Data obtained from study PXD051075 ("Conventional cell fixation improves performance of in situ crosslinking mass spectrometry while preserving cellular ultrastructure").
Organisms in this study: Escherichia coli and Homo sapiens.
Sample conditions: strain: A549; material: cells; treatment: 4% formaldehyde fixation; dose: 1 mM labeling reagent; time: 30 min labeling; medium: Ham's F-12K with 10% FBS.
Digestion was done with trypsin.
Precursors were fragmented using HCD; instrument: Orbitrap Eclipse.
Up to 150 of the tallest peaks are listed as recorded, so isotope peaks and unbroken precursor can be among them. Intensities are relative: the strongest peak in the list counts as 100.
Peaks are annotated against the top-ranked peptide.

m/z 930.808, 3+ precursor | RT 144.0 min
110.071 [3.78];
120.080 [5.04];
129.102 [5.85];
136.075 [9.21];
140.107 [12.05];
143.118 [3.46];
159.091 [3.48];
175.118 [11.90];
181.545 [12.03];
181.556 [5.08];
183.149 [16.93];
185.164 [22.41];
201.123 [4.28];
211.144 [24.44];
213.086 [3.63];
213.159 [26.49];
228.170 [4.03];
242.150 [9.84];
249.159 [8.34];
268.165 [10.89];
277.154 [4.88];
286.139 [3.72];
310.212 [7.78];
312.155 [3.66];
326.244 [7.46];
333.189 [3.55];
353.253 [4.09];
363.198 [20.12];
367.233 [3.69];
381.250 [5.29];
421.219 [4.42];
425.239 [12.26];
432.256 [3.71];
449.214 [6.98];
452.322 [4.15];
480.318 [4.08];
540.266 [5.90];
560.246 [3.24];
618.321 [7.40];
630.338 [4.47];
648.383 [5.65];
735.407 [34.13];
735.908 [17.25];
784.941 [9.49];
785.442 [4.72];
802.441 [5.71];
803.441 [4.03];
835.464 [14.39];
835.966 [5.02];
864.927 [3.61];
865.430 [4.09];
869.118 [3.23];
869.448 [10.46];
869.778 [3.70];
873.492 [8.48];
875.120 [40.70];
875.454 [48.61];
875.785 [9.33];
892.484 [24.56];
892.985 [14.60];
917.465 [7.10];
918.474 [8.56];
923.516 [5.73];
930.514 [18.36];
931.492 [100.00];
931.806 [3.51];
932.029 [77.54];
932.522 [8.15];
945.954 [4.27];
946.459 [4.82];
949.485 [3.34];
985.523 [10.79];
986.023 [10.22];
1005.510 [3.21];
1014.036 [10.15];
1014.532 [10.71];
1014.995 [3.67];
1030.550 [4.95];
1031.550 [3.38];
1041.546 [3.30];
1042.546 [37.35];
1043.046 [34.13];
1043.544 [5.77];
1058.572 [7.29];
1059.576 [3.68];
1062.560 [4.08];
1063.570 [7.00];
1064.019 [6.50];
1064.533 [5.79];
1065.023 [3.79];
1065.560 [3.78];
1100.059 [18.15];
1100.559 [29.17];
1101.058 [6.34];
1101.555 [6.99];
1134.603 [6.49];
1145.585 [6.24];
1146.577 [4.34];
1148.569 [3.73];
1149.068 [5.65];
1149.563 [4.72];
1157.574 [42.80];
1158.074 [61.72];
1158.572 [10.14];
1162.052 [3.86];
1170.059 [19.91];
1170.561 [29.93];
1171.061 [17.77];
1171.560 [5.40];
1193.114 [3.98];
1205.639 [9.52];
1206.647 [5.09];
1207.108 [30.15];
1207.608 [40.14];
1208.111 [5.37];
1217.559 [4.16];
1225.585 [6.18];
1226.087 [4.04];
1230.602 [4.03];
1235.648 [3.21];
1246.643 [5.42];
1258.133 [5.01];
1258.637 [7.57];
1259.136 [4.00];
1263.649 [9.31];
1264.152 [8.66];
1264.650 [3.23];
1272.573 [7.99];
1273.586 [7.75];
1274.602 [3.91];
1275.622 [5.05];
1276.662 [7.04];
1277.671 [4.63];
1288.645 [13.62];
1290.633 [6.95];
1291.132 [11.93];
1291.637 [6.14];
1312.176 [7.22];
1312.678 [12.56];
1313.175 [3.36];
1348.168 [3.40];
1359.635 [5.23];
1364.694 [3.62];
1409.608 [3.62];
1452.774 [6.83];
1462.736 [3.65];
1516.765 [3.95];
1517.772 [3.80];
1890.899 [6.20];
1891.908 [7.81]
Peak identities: 120.080 = immonium F; 136.075 = immonium Y; 175.118 = y1; 249.159 = a2; 277.154 = b2; 333.189 = y3; 432.256 = y4; 618.321 = y6; 802.441 = y7; 803.441 = y7 isotope; 917.465 = y8; 1030.550 = y9; 1031.550 = y9 isotope; 1063.570 = b8; 1100.059 = y20 2+; 1100.559 = y20 2+ isotope; 1101.058 = y20 2+ 2nd isotope; 1101.555 = y20 2+ 3rd isotope; 1145.585 = y10
Call: LYMK[Propionyl]ARPFPDGLAEDIDK[Propionyl]GEVSAR
Match probability: 0.40
Alternatives: none in contention
Measured neutral mass: 2789.402 Da